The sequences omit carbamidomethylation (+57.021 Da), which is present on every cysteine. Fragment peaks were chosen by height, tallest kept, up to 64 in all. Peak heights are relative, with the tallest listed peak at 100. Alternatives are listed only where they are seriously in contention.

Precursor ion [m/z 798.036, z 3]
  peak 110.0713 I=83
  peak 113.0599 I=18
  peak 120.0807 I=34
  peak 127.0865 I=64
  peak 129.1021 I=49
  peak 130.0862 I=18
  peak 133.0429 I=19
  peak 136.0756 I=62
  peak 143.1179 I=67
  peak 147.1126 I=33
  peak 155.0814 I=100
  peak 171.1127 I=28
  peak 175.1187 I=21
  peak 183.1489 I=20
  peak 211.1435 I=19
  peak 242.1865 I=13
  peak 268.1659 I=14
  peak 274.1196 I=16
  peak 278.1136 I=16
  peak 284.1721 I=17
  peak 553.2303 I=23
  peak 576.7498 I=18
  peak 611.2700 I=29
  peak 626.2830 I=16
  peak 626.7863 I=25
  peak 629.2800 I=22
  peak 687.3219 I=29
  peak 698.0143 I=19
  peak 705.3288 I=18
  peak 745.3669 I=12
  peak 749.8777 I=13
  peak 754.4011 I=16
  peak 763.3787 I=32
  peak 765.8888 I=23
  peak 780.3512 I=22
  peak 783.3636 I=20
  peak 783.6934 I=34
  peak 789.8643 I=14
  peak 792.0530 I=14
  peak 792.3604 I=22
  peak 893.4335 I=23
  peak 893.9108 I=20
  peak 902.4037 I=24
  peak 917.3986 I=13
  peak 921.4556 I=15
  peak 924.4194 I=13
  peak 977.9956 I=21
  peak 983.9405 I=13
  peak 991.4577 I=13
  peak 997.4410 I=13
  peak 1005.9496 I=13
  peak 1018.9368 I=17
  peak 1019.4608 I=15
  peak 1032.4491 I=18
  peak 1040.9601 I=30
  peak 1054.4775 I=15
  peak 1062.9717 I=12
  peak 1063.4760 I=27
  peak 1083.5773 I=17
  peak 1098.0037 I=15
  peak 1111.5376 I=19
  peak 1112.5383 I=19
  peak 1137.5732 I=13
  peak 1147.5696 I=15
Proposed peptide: no confident match

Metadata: Sample: Bos taurus. The sample: material: rod outer segment membranes. The proteins had been digested by trypsin. Run on Orbitrap Exploris 480, fragmented with HCD.